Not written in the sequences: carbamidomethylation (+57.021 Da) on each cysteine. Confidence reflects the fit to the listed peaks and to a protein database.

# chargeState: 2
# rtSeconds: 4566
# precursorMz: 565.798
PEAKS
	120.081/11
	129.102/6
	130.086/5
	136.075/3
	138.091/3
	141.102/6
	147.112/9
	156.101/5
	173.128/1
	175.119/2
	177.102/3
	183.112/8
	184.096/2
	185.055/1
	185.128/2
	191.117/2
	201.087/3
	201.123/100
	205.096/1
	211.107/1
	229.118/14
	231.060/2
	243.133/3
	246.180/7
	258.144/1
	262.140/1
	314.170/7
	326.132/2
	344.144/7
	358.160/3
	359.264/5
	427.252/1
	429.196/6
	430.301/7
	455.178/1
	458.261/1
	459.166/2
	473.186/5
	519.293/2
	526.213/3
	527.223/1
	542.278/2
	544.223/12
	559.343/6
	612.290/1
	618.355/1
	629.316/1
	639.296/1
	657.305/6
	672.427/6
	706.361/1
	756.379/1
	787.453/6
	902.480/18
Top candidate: DLDDLEALVK (confidence 0.99)
PTMs: none
Chemical formula: C49H83N11O19
Monoisotopic mass: 1129.5867 Da
Matched intensity: 73%
Bond coverage: 8 of 9
Protein match: Pre-mRNA-processing factor 40 homolog B (Prpf40b, Q80W14)
Residues: 166-175
Protein's organism: Mus musculus
Observed mass: 1129.581 Da
Order not shown by the fragments: D1-L2
Explained peaks:
* 147.112 = y1
* 246.180 = y2
* 359.264 = y3
* 430.301 = y4
* 559.343 = y5
* 672.427 = y6
* 787.453 = y7
* 902.480 = y8
* 229.118 = b2
* 344.144 = b3
* 459.166 = b4
* 129.102 = y1-H2O
* 130.086 = y1-NH3
* 211.107 = b2-H2O
* 326.132 = b3-H2O
* 201.123 = a2
* 185.128 = internal AL
* 201.087 = internal EA
* 231.060 = internal DD
* 243.133 = internal LE
* 314.170 = internal LEA
* 358.160 = internal DLE
* 427.252 = internal LEAL
* 429.196 = internal DLEA
* 473.186 = internal DDLE

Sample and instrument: Species: Mus musculus. Recorded for this sample: material: male germ cells; time: round spermatids; fraction: fraction 1. The proteins were cleaved with trypsin. The instrument in this experiment was Q Exactive HF; ions were fragmented by HCD.